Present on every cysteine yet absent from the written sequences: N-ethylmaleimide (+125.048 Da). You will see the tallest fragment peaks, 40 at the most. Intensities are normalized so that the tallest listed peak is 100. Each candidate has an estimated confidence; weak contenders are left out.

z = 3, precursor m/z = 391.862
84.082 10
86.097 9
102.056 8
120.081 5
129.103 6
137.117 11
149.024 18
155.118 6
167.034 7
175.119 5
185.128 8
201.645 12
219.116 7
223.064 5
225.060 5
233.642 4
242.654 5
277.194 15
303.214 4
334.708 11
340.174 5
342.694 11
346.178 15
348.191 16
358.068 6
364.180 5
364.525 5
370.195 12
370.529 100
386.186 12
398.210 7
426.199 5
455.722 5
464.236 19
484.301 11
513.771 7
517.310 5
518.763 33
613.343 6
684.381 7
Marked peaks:
102.06	immonium E
185.13	y1+
219.12	a2+
242.65	y3++
342.69	y5++
348.19	y2+
370.53	p-CH4SO+++
386.19	p-NH3+++
398.21	y6-H2O++
426.20	b4-CH4SO+
455.72	y7-NH3++
464.24	y7++
484.30	y3+
513.77	y8++
613.34	y4+
684.38	y5+
Top candidate: M(+15.99)VNEAEK(+8.01)YR(+10.01)
Match confidence: 99%
Other possibilities: none found
Monoisotopic mass: 1172.5615 Da
Explained intensity: 51%
Backbone bonds with an ion: 7 of 8
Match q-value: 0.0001
Species: Drosophila melanogaster
Neutral mass: 1172.564 Da
Order not fixed by the main ion series: N3-E4

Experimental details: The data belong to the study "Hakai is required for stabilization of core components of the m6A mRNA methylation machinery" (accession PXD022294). Sample species: Drosophila melanogaster. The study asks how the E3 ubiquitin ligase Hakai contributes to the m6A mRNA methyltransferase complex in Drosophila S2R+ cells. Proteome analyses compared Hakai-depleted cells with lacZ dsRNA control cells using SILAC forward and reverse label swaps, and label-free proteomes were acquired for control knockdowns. Experimental condition: strain: S2R+; material: cells; silac mix: Hakai knockdown (heavy) vs lacZ control knockdown (light), forward. Proteins were subjected to digestion with trypsin. Instrument used: Q Exactive Plus. Fragmentation used: HCD.